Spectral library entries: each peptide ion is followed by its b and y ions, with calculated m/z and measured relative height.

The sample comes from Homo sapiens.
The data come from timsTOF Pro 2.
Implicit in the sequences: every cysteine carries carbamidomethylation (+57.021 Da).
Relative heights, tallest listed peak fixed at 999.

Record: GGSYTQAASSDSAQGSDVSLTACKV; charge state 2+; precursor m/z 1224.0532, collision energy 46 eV
578.297 | 539 = y(5)
691.381 | 710 = y(6)
736.326 | 657 = b(8)
778.413 | 868 = y(7)
910.390 | 683 = b(10)
992.508 | 855 = y(9)
1025.417 | 644 = b(11)
1079.540 | 880 = y(10)
1183.486 | 644 = b(13)
1264.620 | 999 = y(12)
1311.545 | 749 = b(14)
1335.657 | 710 = y(13)

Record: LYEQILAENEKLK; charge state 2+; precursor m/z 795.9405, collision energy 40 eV
277.155 | 463 = b(2)
388.292 | 437 = y(3)
406.197 | 999 = b(3)
534.256 | 616 = b(4)
631.377 | 334 = y(5)
647.340 | 604 = b(5)
760.420 | 429 = y(6)
760.424 | 239 = b(6)
831.457 | 581 = y(7)
831.461 | 642 = b(7)
944.541 | 593 = y(8)
960.504 | 186 = b(8)
1057.625 | 403 = y(9)
1074.547 | 42 = b(9)
1185.684 | 273 = y(10)
1203.589 | 235 = b(10)
1314.726 | 38 = y(11)
1331.684 | 376 = b(11)
1444.768 | 338 = b(12)

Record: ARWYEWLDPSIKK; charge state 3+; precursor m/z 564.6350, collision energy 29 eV
275.208 | 261 = y(2)
286.692 | 427 = y(5)^2
344.205 | 182 = y(6)^2
353.669 | 212 = b(5)^2
388.292 | 45 = y(3)
400.747 | 234 = y(7)^2
414.225 | 196 = b(3)
446.709 | 139 = b(6)^2
475.324 | 179 = y(4)
493.787 | 198 = y(8)^2
503.251 | 74 = b(7)^2
558.308 | 65 = y(9)^2
560.764 | 169 = b(8)^2
572.377 | 827 = y(5)
577.288 | 215 = b(4)
609.291 | 170 = b(9)^2
639.840 | 121 = y(10)^2
687.404 | 429 = y(6)
706.331 | 999 = b(5)
709.349 | 98 = b(11)^2
732.880 | 102 = y(11)^2
800.488 | 269 = y(7)
892.410 | 811 = b(6)
986.567 | 206 = y(8)
1005.494 | 180 = b(7)
1115.609 | 100 = y(9)
1120.521 | 182 = b(8)
1304.606 | 111 = b(10)

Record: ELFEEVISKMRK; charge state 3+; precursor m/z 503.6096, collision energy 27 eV
243.134 | 300 = b(2)
325.194 | 147 = y(5)^2
381.736 | 452 = y(6)^2
431.271 | 228 = y(7)^2
434.254 | 241 = y(3)
495.792 | 383 = y(8)^2
560.313 | 454 = y(9)^2
562.349 | 201 = y(4)
633.847 | 999 = y(10)^2
649.381 | 314 = y(5)
690.389 | 255 = y(11)^2
762.465 | 402 = y(6)
861.534 | 243 = y(7)
990.576 | 64 = y(8)

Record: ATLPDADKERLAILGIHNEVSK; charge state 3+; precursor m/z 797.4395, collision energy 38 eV
357.182 | 693 = y(6)^2
498.256 | 455 = b(5)
576.299 | 679 = y(5)
605.825 | 775 = b(11)^2
684.320 | 285 = b(7)
713.358 | 659 = y(6)
725.430 | 999 = y(13)^2
782.938 | 619 = b(15)^2
812.415 | 659 = b(8)
839.480 | 598 = b(16)^2
853.999 | 802 = y(15)^2
883.463 | 156 = y(8)
996.547 | 482 = y(9)
1053.071 | 720 = y(19)^2
1109.613 | 822 = y(20)^2
1109.631 | 557 = y(10)
1122.603 | 544 = b(21)^2

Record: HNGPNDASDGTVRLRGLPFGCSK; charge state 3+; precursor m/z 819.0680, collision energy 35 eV
252.109 | 800 = b(2)
774.427 | 492 = y(14)^2
795.890 | 639 = b(15)^2
808.402 | 823 = y(7)
824.401 | 507 = b(16)^2
908.349 | 602 = b(9)
910.975 | 610 = y(17)^2
1025.510 | 940 = y(19)^2
1102.547 | 999 = y(21)^2
1159.569 | 595 = y(22)^2

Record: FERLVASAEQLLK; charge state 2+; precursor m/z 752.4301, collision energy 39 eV
260.197 | 679 = y(2)
373.281 | 473 = y(3)
433.219 | 639 = b(3)
546.303 | 466 = b(4)
630.382 | 480 = y(5)
645.372 | 413 = b(5)
701.419 | 553 = y(6)
716.409 | 713 = b(6)
788.451 | 160 = y(7)
803.441 | 353 = b(7)
859.488 | 306 = y(8)
874.478 | 220 = b(8)
958.557 | 466 = y(9)
1003.521 | 999 = b(9)
1071.641 | 546 = y(10)
1131.579 | 533 = b(10)
1227.742 | 440 = y(11)
1244.663 | 433 = b(11)
1357.747 | 433 = b(12)

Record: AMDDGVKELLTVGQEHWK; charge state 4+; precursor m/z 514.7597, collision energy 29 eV
589.229 | 891 = b(6)
599.294 | 783 = y(4)
727.352 | 999 = y(5)
734.401 | 900 = y(12)^2
784.374 | 126 = y(6)
846.366 | 999 = b(8)
883.442 | 504 = y(7)
955.459 | 612 = b(17)^2
959.450 | 414 = b(9)
984.490 | 882 = y(8)
1097.574 | 225 = y(9)